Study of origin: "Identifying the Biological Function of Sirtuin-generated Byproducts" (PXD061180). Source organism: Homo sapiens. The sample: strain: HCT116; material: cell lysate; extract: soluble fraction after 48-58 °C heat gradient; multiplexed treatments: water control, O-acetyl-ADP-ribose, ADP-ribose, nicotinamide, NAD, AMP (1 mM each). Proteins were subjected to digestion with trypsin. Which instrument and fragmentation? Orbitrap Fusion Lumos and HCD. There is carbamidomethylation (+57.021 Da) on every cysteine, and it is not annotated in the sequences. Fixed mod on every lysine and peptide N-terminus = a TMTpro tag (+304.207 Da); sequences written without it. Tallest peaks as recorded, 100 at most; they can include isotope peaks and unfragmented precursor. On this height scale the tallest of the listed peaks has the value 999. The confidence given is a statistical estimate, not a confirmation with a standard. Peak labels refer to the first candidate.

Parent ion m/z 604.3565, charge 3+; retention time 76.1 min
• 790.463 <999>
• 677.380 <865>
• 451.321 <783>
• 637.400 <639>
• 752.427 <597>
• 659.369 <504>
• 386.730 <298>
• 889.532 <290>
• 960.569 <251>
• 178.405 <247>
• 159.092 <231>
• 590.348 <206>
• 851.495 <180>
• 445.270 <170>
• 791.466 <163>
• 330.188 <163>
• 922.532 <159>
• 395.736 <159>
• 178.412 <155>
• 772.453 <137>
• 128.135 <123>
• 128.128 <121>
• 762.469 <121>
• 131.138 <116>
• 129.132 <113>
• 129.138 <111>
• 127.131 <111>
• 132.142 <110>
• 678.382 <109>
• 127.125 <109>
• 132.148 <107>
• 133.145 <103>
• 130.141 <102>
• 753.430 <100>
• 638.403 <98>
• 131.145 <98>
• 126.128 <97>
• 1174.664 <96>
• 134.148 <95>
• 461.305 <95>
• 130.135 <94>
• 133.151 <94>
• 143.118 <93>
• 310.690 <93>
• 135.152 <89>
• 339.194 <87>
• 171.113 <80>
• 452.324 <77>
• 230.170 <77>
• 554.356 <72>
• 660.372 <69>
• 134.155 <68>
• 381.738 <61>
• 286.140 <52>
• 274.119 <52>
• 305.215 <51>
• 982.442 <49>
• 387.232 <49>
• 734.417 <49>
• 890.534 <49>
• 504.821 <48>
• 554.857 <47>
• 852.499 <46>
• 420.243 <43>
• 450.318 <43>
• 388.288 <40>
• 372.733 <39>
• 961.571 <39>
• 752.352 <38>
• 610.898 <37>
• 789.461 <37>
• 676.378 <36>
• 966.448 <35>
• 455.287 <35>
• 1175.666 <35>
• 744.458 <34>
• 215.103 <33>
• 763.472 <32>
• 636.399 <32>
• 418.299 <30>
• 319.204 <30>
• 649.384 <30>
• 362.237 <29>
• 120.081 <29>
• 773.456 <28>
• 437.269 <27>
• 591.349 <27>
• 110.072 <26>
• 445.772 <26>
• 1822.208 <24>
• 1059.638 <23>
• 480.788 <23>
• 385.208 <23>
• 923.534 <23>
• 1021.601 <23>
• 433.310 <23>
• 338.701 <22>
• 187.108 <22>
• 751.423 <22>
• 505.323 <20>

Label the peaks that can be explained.
126.128: reporter ion
127.125: reporter ion
127.131: reporter ion
128.128: reporter ion
128.135: reporter ion
129.132: reporter ion
129.138: reporter ion
130.135: reporter ion
130.141: reporter ion
131.138: reporter ion
131.145: reporter ion
132.142: reporter ion
132.148: reporter ion
133.145: reporter ion
133.151: reporter ion
134.148: reporter ion
134.155: reporter ion
135.152: reporter ion
143.118: internal VA-CO
159.092: imm W
171.113: internal VA
187.108: internal VD-CO
215.103: internal VD
286.140: internal AVD
305.215: cleaved tag
310.690: y2-NH3^2
319.204: y2^2
362.237: b1
385.208: internal VAVD
433.310: a2
451.321: y1
452.324: y1 iso1
461.305: b2
590.348: b3
591.349: b3 iso1
637.400: y2
638.403: y2 iso1
649.384: a4
659.369: b4-H2O
660.372: b4-H2O iso1
677.380: b4
678.382: b4 iso1
734.417: y3-H2O
752.427: y3
753.430: y3 iso1
762.469: a5
763.472: a5 iso1
772.453: b5-H2O
773.456: b5-H2O iso1
790.463: b5
791.466: b5 iso1
851.495: y4
852.499: y4 iso1
889.532: b6
890.534: b6 iso1
922.532: y5
923.534: y5 iso1
960.569: b7
961.571: b7 iso1
1021.601: y6
1059.638: b8
1174.664: b9
1175.666: b9 iso1

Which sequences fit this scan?
GVESIVAVDWK [99%]

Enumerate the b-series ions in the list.
b1, b2, b3, b4, b5, b6, b7, b8 and b9.

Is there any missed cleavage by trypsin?
The peptide contains none.